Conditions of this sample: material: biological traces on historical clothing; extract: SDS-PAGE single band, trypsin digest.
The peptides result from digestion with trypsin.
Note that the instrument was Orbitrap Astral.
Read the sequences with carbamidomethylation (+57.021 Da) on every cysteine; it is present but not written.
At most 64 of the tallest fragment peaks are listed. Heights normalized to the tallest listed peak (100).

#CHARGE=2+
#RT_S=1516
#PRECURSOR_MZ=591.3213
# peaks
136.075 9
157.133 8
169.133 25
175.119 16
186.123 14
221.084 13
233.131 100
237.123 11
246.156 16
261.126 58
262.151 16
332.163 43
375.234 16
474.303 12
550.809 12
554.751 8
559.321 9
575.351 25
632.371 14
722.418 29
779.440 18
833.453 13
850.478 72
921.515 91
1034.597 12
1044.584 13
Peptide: M[+15.9949]LAQFTVLSR
Match confidence: 0.99
Runners-up: none found
Formula: C52H88N14O15S
Theoretical neutral mass: 1180.6274 Da
Precursor error: +0.5 ppm
Matched intensity: 76%
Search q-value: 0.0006
Observed mass: 1180.628 Da
Ion assignments:
175.119	y1
233.131	a2
261.126	b2
262.151	y2
332.163	b3
375.234	y3
474.303	y4
559.321	precursor-CH4SO++
575.351	y5
722.418	y6
833.453	y7-NH3
850.478	y7
921.515	y8
1034.597	y9